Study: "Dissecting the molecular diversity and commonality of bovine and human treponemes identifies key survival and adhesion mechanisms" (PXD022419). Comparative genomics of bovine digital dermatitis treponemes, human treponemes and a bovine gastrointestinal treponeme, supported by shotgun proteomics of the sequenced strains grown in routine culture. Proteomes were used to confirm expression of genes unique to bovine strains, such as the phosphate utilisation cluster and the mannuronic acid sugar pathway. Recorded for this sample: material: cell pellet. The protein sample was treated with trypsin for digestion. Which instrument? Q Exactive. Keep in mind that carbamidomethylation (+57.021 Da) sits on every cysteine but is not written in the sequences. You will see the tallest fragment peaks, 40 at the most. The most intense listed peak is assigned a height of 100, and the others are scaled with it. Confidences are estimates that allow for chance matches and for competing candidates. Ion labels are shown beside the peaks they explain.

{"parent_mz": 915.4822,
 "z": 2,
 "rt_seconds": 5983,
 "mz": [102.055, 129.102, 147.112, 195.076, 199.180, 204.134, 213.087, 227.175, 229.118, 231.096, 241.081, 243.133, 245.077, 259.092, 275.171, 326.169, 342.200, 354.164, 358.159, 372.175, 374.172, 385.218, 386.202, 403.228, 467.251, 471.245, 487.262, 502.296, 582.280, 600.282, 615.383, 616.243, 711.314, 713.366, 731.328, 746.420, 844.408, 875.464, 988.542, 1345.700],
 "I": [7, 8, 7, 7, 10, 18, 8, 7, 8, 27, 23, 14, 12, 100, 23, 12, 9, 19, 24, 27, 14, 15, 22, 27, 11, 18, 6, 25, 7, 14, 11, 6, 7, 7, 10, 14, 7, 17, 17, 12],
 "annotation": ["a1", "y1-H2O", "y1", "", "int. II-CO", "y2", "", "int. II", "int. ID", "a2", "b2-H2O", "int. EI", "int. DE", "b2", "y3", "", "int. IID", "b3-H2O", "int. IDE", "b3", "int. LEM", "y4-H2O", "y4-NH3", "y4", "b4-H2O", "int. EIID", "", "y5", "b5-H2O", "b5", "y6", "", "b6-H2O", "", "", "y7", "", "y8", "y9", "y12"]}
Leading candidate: EEIIDELLEMLVQAGK (secure)
Modifications: none | Elemental formula: C80H136N18O28S | Mass error: +0.3 ppm | Explained intensity: 90% | Cleavages seen: 13 of 15 | Observed mass: 1828.950 Da